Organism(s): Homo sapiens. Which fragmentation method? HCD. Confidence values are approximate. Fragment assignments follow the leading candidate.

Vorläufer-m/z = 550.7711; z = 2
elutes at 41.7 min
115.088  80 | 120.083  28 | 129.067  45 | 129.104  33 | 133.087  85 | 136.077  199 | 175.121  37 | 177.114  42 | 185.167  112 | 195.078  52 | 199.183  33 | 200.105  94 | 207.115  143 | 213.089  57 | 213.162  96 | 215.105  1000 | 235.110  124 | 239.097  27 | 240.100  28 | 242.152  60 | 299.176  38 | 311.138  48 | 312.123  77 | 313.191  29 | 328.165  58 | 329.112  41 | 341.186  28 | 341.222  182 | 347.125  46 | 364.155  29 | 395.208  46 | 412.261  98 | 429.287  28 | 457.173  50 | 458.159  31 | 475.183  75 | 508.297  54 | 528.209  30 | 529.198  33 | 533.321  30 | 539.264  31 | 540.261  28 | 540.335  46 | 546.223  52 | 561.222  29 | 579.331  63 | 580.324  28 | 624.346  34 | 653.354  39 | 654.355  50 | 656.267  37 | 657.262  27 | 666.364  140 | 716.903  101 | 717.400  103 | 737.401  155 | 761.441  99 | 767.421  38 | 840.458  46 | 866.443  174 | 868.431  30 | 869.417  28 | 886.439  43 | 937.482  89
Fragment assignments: y1 at 175.121, y3 at 395.208, y4 at 508.297, y5 at 579.331, y6 at 666.364, y7 at 737.401, y8 at 866.443, y9 at 937.482, b2 at 235.110, b3 at 364.155, b8 at 869.417, a2 at 207.115, immonium Y at 136.077
Possible peptides:
#1 YAEASALYGR: 90%
PTMs: none
Formula: C49H73N13O16
Precursor mass error: -2.0 ppm
Backbone bonds with an ion: 9 of 9
From protein: Mitochondrial import receptor subunit TOM34 (TOMM34, Q15785)
Position in protein: 25-34
Order not shown by the fragments: none